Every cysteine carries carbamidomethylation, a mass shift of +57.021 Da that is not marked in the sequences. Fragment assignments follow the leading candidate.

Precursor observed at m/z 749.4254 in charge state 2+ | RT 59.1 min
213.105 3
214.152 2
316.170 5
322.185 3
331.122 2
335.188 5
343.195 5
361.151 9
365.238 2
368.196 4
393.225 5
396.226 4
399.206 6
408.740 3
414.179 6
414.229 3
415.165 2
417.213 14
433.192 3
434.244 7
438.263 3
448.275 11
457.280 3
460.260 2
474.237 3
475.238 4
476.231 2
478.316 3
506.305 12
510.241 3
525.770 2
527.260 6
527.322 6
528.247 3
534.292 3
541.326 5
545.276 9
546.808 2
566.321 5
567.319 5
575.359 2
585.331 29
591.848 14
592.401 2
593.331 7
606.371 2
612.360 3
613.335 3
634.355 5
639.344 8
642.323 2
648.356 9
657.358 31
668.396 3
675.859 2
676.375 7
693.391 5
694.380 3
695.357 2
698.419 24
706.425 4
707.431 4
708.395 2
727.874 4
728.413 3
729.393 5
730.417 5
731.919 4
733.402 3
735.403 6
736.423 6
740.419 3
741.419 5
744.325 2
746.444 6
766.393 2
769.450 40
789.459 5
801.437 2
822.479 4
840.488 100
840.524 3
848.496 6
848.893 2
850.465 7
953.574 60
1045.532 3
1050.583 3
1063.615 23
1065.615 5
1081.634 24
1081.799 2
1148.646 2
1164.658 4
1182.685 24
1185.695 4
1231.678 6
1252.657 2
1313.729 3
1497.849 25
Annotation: 316.17 [b(3)], 322.19 [internal AIH], 335.19 [y(3)], 343.20 [internal TQI], 361.15 [internal MTQ], 393.23 [internal AAIH], 399.21 [b(4)-H2O], 417.21 [b(4)], 448.28 [y(4)], 474.24 [internal MTQI], 527.26 [b(5)-H2O], 528.25 [b(5)-NH3], 541.33 [y(10)++], 545.28 [b(5)], 567.32 [y(5)-H2O], 585.33 [y(5)], 591.85 [y(11)++], 648.36 [y(12)-H2O++], 657.36 [y(12)++], 676.38 [b(13)++], 698.42 [y(6)], 729.39 [b(7)], 740.42 [precursor-H2O++], 769.45 [y(7)], 822.48 [y(8)-H2O], 840.49 [y(8)], 953.57 [y(9)], 1050.58 [b(10)], 1063.62 [y(10)-H2O], 1081.63 [y(10)], 1164.66 [y(11)-H2O], 1182.69 [y(11)], 1313.73 [y(12)], 1497.85 [precursor]
Rank 1: LAMTQIAAIHISTK
Est. probability: 99%
Mods: none | Chemical formula: C66H116N18O19S | Precursor error: -1.5 ppm | Source protein: EGF-like domain-containing protein (LOC106606371, A0A1S3S0Q1) | Residues: 399-412 | Neutral mass: 1496.836 Da | Stretches of unproven order: L1-A2, S12-T13

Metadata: enzyme=trypsin. The data come from timsTOF Pro.